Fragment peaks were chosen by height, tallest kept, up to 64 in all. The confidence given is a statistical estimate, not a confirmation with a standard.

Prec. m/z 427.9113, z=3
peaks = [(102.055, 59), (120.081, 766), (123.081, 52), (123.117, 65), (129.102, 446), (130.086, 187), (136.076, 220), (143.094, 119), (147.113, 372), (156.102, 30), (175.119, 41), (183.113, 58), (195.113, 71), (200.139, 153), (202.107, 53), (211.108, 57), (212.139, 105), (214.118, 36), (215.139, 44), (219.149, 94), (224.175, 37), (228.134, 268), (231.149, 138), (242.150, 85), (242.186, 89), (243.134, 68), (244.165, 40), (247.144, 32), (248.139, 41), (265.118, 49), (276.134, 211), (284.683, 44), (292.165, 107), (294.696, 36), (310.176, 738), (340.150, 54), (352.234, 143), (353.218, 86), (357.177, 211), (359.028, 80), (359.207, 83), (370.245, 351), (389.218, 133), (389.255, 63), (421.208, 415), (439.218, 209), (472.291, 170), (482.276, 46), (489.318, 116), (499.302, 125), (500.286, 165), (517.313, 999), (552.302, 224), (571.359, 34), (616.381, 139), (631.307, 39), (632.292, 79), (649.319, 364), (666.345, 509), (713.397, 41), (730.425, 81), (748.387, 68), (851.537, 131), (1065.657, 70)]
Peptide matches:
#1 KLQFVNLQ[Deamidated]YK (0.99)
Chemical formula: C61H96N14O16 | Calculated monoisotopic mass: 1280.7129 Da | Intensity explained: 82% | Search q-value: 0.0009 | Observed mass: 1280.712 Da | Stretches of unproven order: K1-L2
Fragment assignments: {"120.081": "imm(F)", "129.102": "y(1)-H2O", "130.086": "y(1)-NH3", "136.076": "imm(Y)", "147.113": "y(1)", "200.139": "internal NL-CO", "214.118": "internal VN", "215.139": "internal LQ[Deamidated]-CO", "219.149": "internal FV-CO", "224.175": "b(2)-H2O", "228.134": "internal NL", "242.150": "internal LQ", "242.186": "b(2)", "243.134": "internal LQ[Deamidated]", "247.144": "internal FV", "248.139": "internal QF-CO", "276.134": "internal QF", "292.165": "y(2)-H2O", "310.176": "y(2)", "352.234": "b(3)-H2O", "353.218": "b(3)-NH3", "357.177": "internal NLQ[Deamidated]", "370.245": "b(3)", "389.218": "internal LQF", "421.208": "y(3)-H2O", "439.218": "y(3)", "489.318": "a(4)", "499.302": "b(4)-H2O", "500.286": "b(4)-NH3", "517.313": "b(4)", "552.302": "y(4)", "616.381": "b(5)", "649.319": "y(5)-NH3", "666.345": "y(5)", "713.397": "b(6)-NH3", "730.425": "b(6)", "748.387": "y(6)-NH3"}

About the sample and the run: The biological source of the sample is Nicotiana benthamiana. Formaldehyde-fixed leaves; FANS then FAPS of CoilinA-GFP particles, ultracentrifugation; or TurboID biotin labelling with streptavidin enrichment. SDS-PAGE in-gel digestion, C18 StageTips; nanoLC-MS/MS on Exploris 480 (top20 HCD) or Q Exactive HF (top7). The sample: material: leaf; extract: streptavidin-enriched biotinylated proteins; treatment: biotin labelling; method: Q Exactive HF, top7; pooled peak list. Peptides were generated by digestion with trypsin. These are deconvoluted peaks, so an ion of higher charge, the precursor included, can appear at its 1+ m/z.